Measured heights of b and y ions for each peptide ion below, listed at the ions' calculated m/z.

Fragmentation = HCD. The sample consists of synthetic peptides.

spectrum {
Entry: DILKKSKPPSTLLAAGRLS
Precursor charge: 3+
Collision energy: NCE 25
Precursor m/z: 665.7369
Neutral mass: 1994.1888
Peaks
106.050 ... 250 y1
219.134 ... 110 y2
229.118 ... 632 b2
342.202 ... 317 b3
432.257 ... 282 y4
455.790 ... 89 b8^2
470.297 ... 96 b4
503.294 ... 453 y5
504.316 ... 122 b9^2
547.832 ... 69 b10^2
574.331 ... 964 y6
591.846 ... 775 y12^2
598.356 ... 374 b11^2
654.898 ... 1000 b12^2
655.893 ... 232 y13^2
685.424 ... 96 b6
687.415 ... 672 y7
699.409 ... 346 y14^2
711.440 ... 798 b13^2
746.958 ... 478 b14^2
763.457 ... 738 y15^2
782.477 ... 290 b15^2
800.499 ... 128 y8
813.519 ... 149 b7
827.504 ... 300 y16^2
884.046 ... 166 y17^2
}

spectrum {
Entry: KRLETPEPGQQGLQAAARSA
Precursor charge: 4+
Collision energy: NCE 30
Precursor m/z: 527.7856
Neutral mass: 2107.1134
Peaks
177.087 ... 23 y2
238.135 ... 35 y5^2
273.653 ... 33 y6^2
285.203 ... 6 b2
314.692 ... 12 b5^2
333.188 ... 52 y3
337.683 ... 60 y7^2
363.219 ... 18 b6^2
379.540 ... 95 b10^3
394.225 ... 8 y8^2
404.225 ... 218 y4
422.226 ... 78 b11^3
427.740 ... 219 b7^2
441.233 ... 308 b12^3
475.262 ... 459 y5
476.267 ... 121 b8^2
478.928 ... 11 b13^3
504.777 ... 110 b9^2
521.614 ... 34 b14^3
545.293 ... 28 b15^3
546.299 ... 750 y6
568.807 ... 342 b10^2
627.831 ... 65 y13^2
632.836 ... 130 b11^2
661.347 ... 1000 b12^2
674.358 ... 668 y7
692.352 ... 8 y14^2
717.889 ... 293 b13^2
781.918 ... 95 b14^2
787.442 ... 30 y8
817.436 ... 26 b15^2
844.464 ... 44 y9
854.473 ... 121 b7
912.466 ... 6 y18^2
1008.547 ... 7 b9
1136.606 ... 11 b10
}

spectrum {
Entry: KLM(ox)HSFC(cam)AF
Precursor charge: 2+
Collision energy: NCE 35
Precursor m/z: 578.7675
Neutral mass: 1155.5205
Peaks
166.086 ... 1000 y1
237.123 ... 328 y2
242.186 ... 40 b2
263.644 ... 29 b4^2
307.160 ... 141 b5^2
380.694 ... 226 b6^2
397.154 ... 120 y3
460.710 ... 493 b7^2
496.228 ... 136 b8^2
526.281 ... 128 b4
613.313 ... 108 b5
760.381 ... 173 b6
768.313 ... 33 y6
915.349 ... 9 y7
920.412 ... 53 b7
991.449 ... 39 b8
1028.433 ... 9 y8
}

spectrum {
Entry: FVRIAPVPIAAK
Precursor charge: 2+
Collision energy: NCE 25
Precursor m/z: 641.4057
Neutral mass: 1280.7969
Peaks
147.113 ... 351 y1
218.150 ... 451 y2
247.144 ... 21 b2
289.187 ... 479 y3
342.713 ... 26 b6^2
392.247 ... 74 b7^2
402.271 ... 15 y4
403.245 ... 72 b3
440.774 ... 639 b8^2
497.316 ... 265 b9^2
499.324 ... 487 y5
516.329 ... 20 b4
518.337 ... 25 y10^2
532.834 ... 398 b10^2
567.872 ... 14 y11^2
568.353 ... 98 b11^2
587.366 ... 84 b5
684.419 ... 22 b6
695.445 ... 121 y7
766.482 ... 62 y8
783.488 ... 1000 b7
879.566 ... 81 y9
993.624 ... 361 b9
1064.661 ... 418 b10
1135.699 ... 414 b11
}

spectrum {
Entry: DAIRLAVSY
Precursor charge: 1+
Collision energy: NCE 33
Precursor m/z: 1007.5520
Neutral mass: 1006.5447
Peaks
182.081 ... 29 y1
187.071 ... 32 b2
269.113 ... 40 y2
300.155 ... 125 b3
456.257 ... 275 b4
552.303 ... 215 y5
569.341 ... 47 b5
640.378 ... 68 b6
708.404 ... 48 y6
739.446 ... 88 b7
821.488 ... 38 y7
826.478 ... 142 b8
892.525 ... 1000 y8
}

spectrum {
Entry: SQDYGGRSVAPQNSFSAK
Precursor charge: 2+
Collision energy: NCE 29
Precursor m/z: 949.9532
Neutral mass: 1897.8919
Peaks
147.113 ... 131 y1
216.098 ... 76 b2
218.150 ... 146 y2
305.182 ... 269 y3
331.125 ... 136 b3
452.250 ... 134 y4
539.282 ... 83 y5
653.325 ... 149 y6
703.363 ... 132 y14^2
724.332 ... 142 b14^2
764.332 ... 94 b7
784.894 ... 663 y15^2
841.382 ... 87 b16^2
842.408 ... 229 y16^2
878.437 ... 625 y8
1021.470 ... 1000 b10
1246.581 ... 185 b12
1360.624 ... 121 b13
1405.718 ... 86 y14
1447.656 ... 163 b14
1594.724 ... 165 b15
1752.794 ... 75 b17
}

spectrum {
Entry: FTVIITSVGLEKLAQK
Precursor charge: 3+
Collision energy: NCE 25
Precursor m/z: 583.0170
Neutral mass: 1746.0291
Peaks
147.113 ... 40 y1
249.123 ... 365 b2
346.208 ... 23 y3
348.192 ... 63 b3
461.276 ... 54 b4
493.306 ... 27 y9^2
536.822 ... 65 y10^2
587.346 ... 315 y11^2
643.888 ... 638 y12^2
644.879 ... 163 b12^2
700.430 ... 774 y13^2
749.964 ... 1000 y14^2
800.488 ... 268 y15^2
886.536 ... 52 y8
1173.684 ... 34 y11
}

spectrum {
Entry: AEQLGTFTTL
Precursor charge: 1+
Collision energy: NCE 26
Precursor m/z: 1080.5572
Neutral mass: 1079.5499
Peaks
201.087 ... 69 b2
233.150 ... 82 y2
329.146 ... 859 b3
334.197 ... 147 y3
442.230 ... 429 b4
481.266 ... 111 y4
499.251 ... 257 b5
600.299 ... 980 b6
639.335 ... 354 y6
747.367 ... 1000 b7
752.419 ... 587 y7
848.415 ... 592 b8
880.477 ... 366 y8
949.463 ... 379 b9
}

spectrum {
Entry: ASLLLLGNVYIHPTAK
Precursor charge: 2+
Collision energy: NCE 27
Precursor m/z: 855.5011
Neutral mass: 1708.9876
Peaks
147.113 ... 19 y1
159.076 ... 7 b2
218.150 ... 20 y2
272.160 ... 173 b3
319.198 ... 33 y3
385.245 ... 385 b4
416.250 ... 386 y4
498.329 ... 321 b5
550.298 ... 14 y10^2
553.309 ... 232 y5
606.840 ... 47 y11^2
611.413 ... 99 b6
663.382 ... 92 y12^2
666.393 ... 84 y6
668.434 ... 26 b7
719.924 ... 73 y13^2
776.466 ... 38 y14^2
782.477 ... 21 b8
819.983 ... 11 y15^2
829.457 ... 273 y7
881.545 ... 90 b9
928.525 ... 105 y8
1042.568 ... 190 y9
1044.609 ... 40 b10
1099.589 ... 1000 y10
1157.693 ... 30 b11
1212.674 ... 645 y11
1294.752 ... 149 b12
1325.758 ... 318 y12
1391.805 ... 7 b13
1438.842 ... 44 y13
1492.852 ... 10 b14
1551.926 ... 7 y14
1563.889 ... 11 b15
}